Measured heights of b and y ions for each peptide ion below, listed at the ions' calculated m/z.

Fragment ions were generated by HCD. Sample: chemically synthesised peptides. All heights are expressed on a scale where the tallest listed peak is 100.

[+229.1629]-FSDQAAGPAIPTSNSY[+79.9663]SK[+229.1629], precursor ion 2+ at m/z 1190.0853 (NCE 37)
• 376.276  29.0 "y1"
• 377.239  25.0 "b1"
• 463.308  26.0 "y2"
• 464.271  12.0 "b2"
• 579.298  100.0 "b3"
• 706.337  12.0 "y3"
• 707.356  49.0 "b4"
• 778.393  59.0 "b5"
• 793.369  16.0 "y4"
• 849.430  56.0 "b6"
• 906.452  53.0 "b7"
• 994.444  15.0 "y6"
• 1003.505  11.0 "b8"
• 1074.542  64.0 "b9"
• 1187.626  45.0 "b10"
• 1192.545  84.0 "y8"
• 1305.629  7.0 "y9"
• 1376.666  2.0 "y10"
• 1473.719  8.0 "y11"
• 1530.740  6.0 "y12"
• 1601.777  3.0 "y13"
• 1672.814  2.0 "y14"

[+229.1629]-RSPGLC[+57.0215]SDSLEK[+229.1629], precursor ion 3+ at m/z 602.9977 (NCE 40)
• 193.639  9.0 "b1 2+"
• 237.155  4.0 "b2 2+"
• 314.192  13.0 "b4 2+"
• 370.734  7.0 "b5 2+"
• 376.276  59.0 "y1"
• 386.271  11.0 "b1"
• 450.750  19.0 "b6 2+"
• 473.303  5.0 "b2"
• 494.266  5.0 "b7 2+"
• 505.318  83.0 "y2"
• 551.779  100.0 "b8 2+"
• 595.295  28.0 "b9 2+"
• 618.402  27.0 "y3"
• 627.378  8.0 "b4"
• 651.837  8.0 "b10 2+"
• 667.845  2.0 "y10 2+"
• 705.434  50.0 "y4"
• 716.359  10.0 "b11 2+"
• 740.462  11.0 "b5"
• 820.461  16.0 "y5"
• 907.493  22.0 "y6"
• 987.524  3.0 "b7"
• 1067.524  7.0 "y7"
• 1102.551  17.0 "b8"
• 1189.583  6.0 "b9"
• 1237.630  3.0 "y9"
• 1302.667  2.0 "b10"
• 1334.682  2.0 "y10"
• 1431.710  3.0 "b11"

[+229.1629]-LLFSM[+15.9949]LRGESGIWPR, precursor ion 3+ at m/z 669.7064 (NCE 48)
• 175.119  52.0 "y1"
• 272.172  40.0 "y2"
• 343.254  100.0 "b1"
• 456.338  77.0 "b2"
• 458.251  10.0 "y3"
• 529.281  2.0 "y9 2+"
• 571.335  4.0 "y4"
• 585.823  3.0 "y10 2+"
• 603.407  34.0 "b3"
• 628.357  13.0 "y5"
• 690.439  27.0 "b4"
• 715.389  23.0 "y6"
• 837.474  2.0 "b5"
• 844.431  5.0 "y7"
• 901.453  26.0 "y8"

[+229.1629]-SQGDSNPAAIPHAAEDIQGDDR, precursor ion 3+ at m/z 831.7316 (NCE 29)
• 175.119  11.0 "y1"
• 290.146  23.0 "y2"
• 317.202  2.0 "b1"
• 445.261  3.0 "b2"
• 462.194  3.0 "y4"
• 502.282  1.0 "b3"
• 590.253  3.0 "y5"
• 613.773  20.0 "y11 2+"
• 617.309  15.0 "b4"
• 662.300  52.0 "y12 2+"
• 702.857  6.0 "b12 2+"
• 703.337  23.0 "y6"
• 704.341  11.0 "b5"
• 718.842  4.0 "y13 2+"
• 738.376  4.0 "b13 2+"
• 754.360  1.0 "y14 2+"
• 773.894  3.0 "b14 2+"
• 818.384  92.0 "b6"
• 838.416  4.0 "b15 2+"
• 895.929  4.0 "b16 2+"
• 915.437  2.0 "b7"
• 947.406  9.0 "y8"
• 952.471  1.0 "b17 2+"
• 986.474  18.0 "b8"
• 1016.500  2.0 "b18 2+"
• 1018.444  29.0 "y9"
• 1057.511  68.0 "b9"
• 1089.481  43.0 "y10"
• 1102.525  3.0 "b20 2+"
• 1160.038  2.0 "b21 2+"
• 1170.595  49.0 "b10"
• 1226.540  17.0 "y11"
• 1323.592  100.0 "y12"
• 1436.676  5.0 "y13"
• 1507.714  6.0 "y14"

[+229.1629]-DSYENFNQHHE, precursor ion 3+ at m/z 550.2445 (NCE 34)
• 148.060  25.0 "y1"
• 285.119  51.0 "y2"
• 332.644  6.0 "y5 2+"
• 345.197  29.0 "b1"
• 406.178  10.0 "y6 2+"
• 422.178  36.0 "y3"
• 432.229  89.0 "b2"
• 595.292  100.0 "b3"
• 664.280  37.0 "y5"
• 724.335  89.0 "b4"
• 811.348  16.0 "y6"
• 838.378  60.0 "b5"
• 925.391  9.0 "y7"

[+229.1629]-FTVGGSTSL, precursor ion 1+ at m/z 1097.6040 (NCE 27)
• 377.239  42.0 "b1"
• 478.286  55.0 "b2"
• 521.257  3.0 "y6"
• 577.355  100.0 "b3"
• 620.325  5.0 "y7"
• 634.376  39.0 "b4"
• 691.398  33.0 "b5"
• 721.373  12.0 "y8"
• 778.430  51.0 "b6"
• 879.477  53.0 "b7"
• 966.509  48.0 "b8"